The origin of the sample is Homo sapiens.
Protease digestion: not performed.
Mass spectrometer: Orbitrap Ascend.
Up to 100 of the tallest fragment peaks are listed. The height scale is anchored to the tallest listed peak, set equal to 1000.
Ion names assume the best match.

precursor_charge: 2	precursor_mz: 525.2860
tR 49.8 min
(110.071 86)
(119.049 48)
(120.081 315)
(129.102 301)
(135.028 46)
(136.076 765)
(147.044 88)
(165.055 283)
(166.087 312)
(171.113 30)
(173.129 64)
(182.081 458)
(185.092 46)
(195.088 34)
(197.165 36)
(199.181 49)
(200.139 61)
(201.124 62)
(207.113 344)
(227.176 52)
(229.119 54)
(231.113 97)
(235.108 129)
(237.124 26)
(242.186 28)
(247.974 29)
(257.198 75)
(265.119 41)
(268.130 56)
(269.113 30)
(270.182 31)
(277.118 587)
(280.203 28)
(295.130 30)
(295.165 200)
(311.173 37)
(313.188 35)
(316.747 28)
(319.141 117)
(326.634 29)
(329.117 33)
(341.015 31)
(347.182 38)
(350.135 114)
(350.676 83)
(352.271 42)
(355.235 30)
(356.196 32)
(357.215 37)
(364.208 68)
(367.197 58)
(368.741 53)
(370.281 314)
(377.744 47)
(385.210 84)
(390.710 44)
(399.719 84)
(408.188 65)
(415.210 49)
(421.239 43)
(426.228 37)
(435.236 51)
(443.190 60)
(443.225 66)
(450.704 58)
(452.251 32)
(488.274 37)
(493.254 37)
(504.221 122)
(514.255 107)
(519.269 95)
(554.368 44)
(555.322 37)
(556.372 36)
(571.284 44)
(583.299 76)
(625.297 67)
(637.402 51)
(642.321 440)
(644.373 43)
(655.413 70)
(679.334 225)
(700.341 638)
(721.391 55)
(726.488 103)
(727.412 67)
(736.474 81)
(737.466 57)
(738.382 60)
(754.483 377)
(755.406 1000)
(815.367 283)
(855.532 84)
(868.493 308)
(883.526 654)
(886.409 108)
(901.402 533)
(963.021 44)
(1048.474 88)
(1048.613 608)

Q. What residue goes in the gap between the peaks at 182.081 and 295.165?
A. The spacing of 113.084 matches leucine or isoleucine (L/I), whose residue mass is 113.084.

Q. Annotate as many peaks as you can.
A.
y(1) +Y	182.08
y(2) +L	295.17
b(2) +AK	200.14
b(4) +QD	443.23
b(6) +AQ	642.32
b(7) +I	755.41
b(8) +L	868.49
b(3)-NH3	311.17
b(6)-NH3	625.30
b(7)-NH3	738.38
a(7)	727.41
int(AQI)	313.19
int(QIL)	355.24
int(QDAQ)	443.19
imm Y	136.08

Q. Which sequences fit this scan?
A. AKQDAQILY, 99%
Further peaks fit a co-eluting peptide: YADPVNAHY/2 at m/z 525.24, with b(2) 235.11, y(2) 319.14, b(3) 350.14, y(4) 504.22, y(6) 700.34, y(7) 815.37, y(8) 886.41